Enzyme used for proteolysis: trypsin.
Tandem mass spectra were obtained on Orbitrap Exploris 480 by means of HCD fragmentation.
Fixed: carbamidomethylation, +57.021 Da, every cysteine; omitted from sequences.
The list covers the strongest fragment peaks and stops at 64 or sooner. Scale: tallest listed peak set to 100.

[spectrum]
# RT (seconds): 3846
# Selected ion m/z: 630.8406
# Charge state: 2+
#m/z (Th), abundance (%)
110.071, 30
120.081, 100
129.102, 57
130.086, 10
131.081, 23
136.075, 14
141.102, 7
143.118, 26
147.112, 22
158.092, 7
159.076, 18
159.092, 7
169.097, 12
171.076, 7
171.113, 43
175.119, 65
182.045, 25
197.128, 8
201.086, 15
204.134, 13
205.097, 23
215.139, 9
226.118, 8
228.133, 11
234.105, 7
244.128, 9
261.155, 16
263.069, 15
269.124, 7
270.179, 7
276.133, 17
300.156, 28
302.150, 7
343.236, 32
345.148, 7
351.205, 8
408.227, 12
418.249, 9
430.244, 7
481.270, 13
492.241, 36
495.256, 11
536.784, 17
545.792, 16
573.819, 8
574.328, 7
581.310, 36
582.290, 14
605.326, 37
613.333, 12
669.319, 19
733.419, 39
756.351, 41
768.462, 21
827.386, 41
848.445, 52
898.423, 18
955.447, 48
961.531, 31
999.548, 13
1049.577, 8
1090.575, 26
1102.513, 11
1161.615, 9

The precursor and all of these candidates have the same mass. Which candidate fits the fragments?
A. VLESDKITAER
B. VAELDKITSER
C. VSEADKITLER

Candidate B.

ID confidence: 99%
What each peak is:
a2+	143.12
y1-NH3+	158.09
b2+	171.11
y1+	175.12
b3+	300.16
int KIT	343.24
y8++	481.27
y4+	492.24
y9-H2O++	536.78
y9++	545.79
y10++	581.31
y5+	605.33
y6+	733.42
y7+	848.45
y8+	961.53
y9+	1090.58
y10+	1161.62